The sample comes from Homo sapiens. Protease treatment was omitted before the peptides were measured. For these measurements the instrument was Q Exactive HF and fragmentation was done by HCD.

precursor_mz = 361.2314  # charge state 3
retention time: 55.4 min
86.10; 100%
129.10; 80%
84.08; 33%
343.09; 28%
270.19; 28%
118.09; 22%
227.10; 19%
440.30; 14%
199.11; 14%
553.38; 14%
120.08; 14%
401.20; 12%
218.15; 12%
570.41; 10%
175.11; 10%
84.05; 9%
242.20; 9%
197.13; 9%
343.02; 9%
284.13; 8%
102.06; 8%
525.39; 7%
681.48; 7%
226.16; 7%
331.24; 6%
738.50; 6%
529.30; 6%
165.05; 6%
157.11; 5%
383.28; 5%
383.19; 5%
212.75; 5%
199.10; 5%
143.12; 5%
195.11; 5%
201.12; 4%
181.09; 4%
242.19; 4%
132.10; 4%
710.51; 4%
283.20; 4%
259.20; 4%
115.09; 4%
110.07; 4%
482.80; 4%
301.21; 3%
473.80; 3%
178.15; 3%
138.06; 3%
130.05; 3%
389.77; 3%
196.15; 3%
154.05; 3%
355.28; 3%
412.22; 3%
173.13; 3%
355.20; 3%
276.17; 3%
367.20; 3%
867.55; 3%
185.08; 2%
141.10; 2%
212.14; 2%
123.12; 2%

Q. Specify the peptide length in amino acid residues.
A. The peptide has 10 residues.

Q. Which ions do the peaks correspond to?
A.
* 84.05 = Imm-E-H2O
* 84.08 = Imm-K-NH3
* 86.10 = Imm-L/I
* 102.06 = Imm-E
* 118.09 = y_1
* 175.11 = y_2
* 212.14 = b_4-NH3 2+
* 242.20 = a_2
* 270.19 = b_2
* 284.13 = int(PEG)
* 355.20 = int(KPE)
* 355.28 = a_3
* 383.19 = y_4-H2O
* 383.28 = b_3
* 389.77 = b_7 2+
* 401.20 = y_4
* 412.22 = int(KPEG)
* 440.30 = b_4
* 473.80 = b_9-H2O 2+
* 482.80 = b_9 2+
* 525.39 = a_5
* 529.30 = y_5
* 553.38 = b_5
* 681.48 = b_6

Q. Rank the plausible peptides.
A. RIIGLKPEGV (0.99)

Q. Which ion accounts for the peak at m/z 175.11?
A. m/z 175.11 is assigned as y_2, that is, the last 2 residues (GV), charge 1+.